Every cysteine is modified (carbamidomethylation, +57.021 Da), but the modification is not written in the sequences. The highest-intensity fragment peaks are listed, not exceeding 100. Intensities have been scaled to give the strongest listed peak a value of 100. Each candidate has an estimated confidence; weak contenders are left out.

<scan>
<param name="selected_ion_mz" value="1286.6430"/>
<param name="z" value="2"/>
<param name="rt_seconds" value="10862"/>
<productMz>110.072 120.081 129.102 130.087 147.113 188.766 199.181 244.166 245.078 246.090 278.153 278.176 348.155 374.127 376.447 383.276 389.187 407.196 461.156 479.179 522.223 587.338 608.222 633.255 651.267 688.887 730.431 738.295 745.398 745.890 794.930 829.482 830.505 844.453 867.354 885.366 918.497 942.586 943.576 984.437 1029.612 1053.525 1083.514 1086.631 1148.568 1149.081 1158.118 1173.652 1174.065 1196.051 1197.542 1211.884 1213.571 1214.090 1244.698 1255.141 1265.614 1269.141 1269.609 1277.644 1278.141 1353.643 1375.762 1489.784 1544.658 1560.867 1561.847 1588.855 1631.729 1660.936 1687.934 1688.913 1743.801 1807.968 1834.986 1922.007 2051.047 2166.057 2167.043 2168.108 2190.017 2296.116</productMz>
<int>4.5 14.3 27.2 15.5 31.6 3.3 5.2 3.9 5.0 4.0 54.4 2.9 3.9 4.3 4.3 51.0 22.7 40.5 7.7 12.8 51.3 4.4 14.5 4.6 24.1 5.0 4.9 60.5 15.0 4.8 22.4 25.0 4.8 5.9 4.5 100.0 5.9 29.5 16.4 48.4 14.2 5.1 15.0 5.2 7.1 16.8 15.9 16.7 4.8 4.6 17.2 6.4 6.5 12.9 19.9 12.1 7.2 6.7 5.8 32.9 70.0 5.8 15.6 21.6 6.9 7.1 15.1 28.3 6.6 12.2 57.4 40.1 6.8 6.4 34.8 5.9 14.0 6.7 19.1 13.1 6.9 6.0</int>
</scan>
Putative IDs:
#1 LLRPSYVLSGSAMNVVFSEDEMK (confidence 99%)
Mods: none
Share of listed intensity explained: 78%
Bonds covered: 18 of 22
Organism: Homo sapiens
Order not fixed by the main ion series: L1-R3, P4-Y6
Fragment ions:
- 120.081: imm. F
- 129.102: y(1)-H2O
- 130.087: y(1)-NH3
- 147.113: y(1)
- 199.181: a(2)
- 245.078: internal ED
- 246.090: internal MN
- 278.153: y(2)
- 348.155: internal PSY
- 383.276: b(3)
- 389.187: y(3)-H2O
- 407.196: y(3)
- 461.156: internal SEDE
- 479.179: internal FSED
- 522.223: y(4)
- 587.338: b(11)(2+)
- 633.255: y(5)-H2O
- 651.267: y(5)
- 730.431: b(6)
- 738.295: y(6)
- 745.398: b(14)(2+)
- 794.930: b(15)(2+)
- 829.482: b(7)
- 844.453: b(16)(2+)
- 867.354: y(7)-H2O
- 885.366: y(7)
- 942.586: b(8)
- 984.437: y(8)
- 1029.612: b(9)
- 1083.514: y(9)
- 1086.631: b(10)
- 1173.652: b(11)
- 1197.542: y(10)
- 1213.571: b(22)(2+)
- 1244.698: b(12)
- 1277.644: p-H2O(2+)
- 1278.141: p-NH3(2+)
- 1375.762: b(13)
- 1489.784: b(14)
- 1560.867: a(15)
- 1588.855: b(15)
- 1687.934: b(16)
- 1743.801: y(16)
- 1834.986: b(17)
- 1922.007: b(18)
- 2051.047: b(19)
- 2166.057: b(20)
- 2190.017: y(20)

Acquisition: The sample was sourced from Homo sapiens. Experimental condition: method: Q Exactive, LC-MS/MS. Dissociation method: HCD.